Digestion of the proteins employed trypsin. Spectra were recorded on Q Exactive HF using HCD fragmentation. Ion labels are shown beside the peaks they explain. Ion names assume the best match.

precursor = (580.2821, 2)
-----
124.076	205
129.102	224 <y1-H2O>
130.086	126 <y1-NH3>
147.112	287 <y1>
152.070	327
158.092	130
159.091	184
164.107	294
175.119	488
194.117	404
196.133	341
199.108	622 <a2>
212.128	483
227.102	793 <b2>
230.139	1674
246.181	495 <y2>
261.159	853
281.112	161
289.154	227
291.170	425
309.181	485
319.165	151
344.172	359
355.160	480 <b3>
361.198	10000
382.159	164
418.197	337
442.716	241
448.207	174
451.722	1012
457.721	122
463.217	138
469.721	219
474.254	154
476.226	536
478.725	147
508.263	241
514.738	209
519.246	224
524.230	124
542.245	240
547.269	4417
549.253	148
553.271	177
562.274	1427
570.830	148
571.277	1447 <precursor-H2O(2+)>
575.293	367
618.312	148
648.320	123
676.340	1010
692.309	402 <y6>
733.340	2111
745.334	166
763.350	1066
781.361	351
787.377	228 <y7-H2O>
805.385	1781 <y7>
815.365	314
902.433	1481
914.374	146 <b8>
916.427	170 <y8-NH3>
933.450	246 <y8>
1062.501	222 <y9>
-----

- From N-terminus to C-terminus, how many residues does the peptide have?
  10 residues in total.

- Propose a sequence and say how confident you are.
  * PEQLSEDDVK, good

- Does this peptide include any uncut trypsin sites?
  It has none.

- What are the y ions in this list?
  y1, y2, y6, y7, y8 and y9.